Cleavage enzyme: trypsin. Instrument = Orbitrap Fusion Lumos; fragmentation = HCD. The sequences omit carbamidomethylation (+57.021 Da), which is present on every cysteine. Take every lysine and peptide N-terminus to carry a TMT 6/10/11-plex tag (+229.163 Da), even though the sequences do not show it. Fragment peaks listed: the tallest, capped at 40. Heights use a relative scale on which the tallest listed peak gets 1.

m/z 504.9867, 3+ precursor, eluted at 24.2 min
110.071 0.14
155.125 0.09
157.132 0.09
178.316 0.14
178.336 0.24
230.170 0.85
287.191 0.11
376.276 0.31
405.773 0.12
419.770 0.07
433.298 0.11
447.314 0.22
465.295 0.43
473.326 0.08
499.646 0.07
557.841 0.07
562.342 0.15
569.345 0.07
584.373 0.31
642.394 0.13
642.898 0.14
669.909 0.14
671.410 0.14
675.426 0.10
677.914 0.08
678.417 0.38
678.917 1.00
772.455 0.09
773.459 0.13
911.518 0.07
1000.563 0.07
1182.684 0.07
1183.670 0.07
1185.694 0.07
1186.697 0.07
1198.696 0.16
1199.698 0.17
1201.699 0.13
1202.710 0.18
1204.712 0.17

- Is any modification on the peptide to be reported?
  No, nothing to report.

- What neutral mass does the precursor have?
  1511.938 Da; that is (m/z − 1.00728) times 3.

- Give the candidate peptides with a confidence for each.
  GIGKDHAK
Chance of being right: 98%

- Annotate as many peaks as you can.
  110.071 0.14 imm. H
155.125 0.09 unknown
157.132 0.09 unknown
178.316 0.14 unknown
178.336 0.24 unknown
230.170 0.85 cleaved tag
287.191 0.11 b1+
376.276 0.31 y1+
405.773 0.12 unknown
419.770 0.07 unknown
433.298 0.11 unknown
447.314 0.22 y2+
465.295 0.43 b5++
473.326 0.08 unknown
499.646 0.07 unknown
557.841 0.07 unknown
562.342 0.15 unknown
569.345 0.07 b7++
584.373 0.31 y3+
642.394 0.13 unknown
642.898 0.14 unknown
669.909 0.14 unknown
671.410 0.14 unknown
675.426 0.10 unknown
677.914 0.08 unknown
678.417 0.38 unknown
678.917 1.00 unknown
772.455 0.09 unknown
773.459 0.13 unknown
911.518 0.07 unknown
1000.563 0.07 unknown
1182.684 0.07 unknown
1183.670 0.07 unknown
1185.694 0.07 unknown
1186.697 0.07 unknown
1198.696 0.16 unknown
1199.698 0.17 unknown
1201.699 0.13 unknown
1202.710 0.18 unknown
1204.712 0.17 unknown

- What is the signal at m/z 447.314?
  Peak m/z 447.314 -> y2+: the last 2 residues (AK), charge 1+.

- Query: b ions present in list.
  b1, b5 and b7.

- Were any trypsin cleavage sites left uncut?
  It contains 1, located after K4.

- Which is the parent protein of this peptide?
  DNA-directed RNA polymerases I and III subunit RPAC1 (POLR1C, O15160), residues 217 to 224.